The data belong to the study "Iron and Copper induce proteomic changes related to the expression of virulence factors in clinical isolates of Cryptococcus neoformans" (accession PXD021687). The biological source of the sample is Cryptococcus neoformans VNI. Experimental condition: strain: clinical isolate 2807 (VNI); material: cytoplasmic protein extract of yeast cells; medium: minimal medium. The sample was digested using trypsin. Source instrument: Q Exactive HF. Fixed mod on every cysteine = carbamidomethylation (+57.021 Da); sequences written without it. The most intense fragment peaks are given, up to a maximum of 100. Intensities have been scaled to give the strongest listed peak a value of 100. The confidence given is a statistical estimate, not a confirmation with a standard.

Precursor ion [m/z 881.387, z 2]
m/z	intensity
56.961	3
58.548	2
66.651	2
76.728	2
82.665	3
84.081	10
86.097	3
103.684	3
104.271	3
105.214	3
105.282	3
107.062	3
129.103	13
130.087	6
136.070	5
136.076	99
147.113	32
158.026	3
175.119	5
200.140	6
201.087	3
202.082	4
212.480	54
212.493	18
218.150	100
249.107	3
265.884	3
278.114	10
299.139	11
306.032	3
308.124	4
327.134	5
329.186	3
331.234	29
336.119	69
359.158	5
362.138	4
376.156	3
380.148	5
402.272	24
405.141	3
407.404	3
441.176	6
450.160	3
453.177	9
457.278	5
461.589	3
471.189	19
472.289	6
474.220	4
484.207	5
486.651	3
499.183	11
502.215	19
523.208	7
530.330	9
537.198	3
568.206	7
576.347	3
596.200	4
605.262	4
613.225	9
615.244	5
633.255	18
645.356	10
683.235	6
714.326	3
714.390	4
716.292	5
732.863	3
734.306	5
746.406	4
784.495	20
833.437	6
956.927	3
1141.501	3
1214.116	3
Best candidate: GDYYNSNDSTDQAIAK
How sure: 90%
Formula: C73H108N20O31
Theoretical neutral mass: 1760.7489 Da
Cleavages seen: 11 of 15
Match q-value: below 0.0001
From protein: Glycogen debranching enzyme (CNAG_04879, J9VS96)
Position in protein: 1479-1494
Precursor neutral mass: 1760.759 Da
Order taken from the database: G1-Y3, S6-D8
Assignments: {"84.081": "K-NH3 immonium", "86.097": "L/I immonium", "129.103": "y1-H2O", "130.087": "y1-NH3", "136.076": "Y immonium", "147.113": "y1", "200.140": "y2-H2O", "202.082": "int NS", "218.150": "y2", "278.114": "int YN", "299.139": "int YY-CO", "308.124": "a3", "327.134": "int YY", "331.234": "y3", "336.119": "b3", "402.272": "y4", "441.176": "int YYN", "471.189": "a4", "499.183": "b4", "530.330": "y5", "596.200": "b5-NH3", "613.225": "b5", "645.356": "y6", "683.235": "b6-NH3", "746.406": "y7", "833.437": "y8"}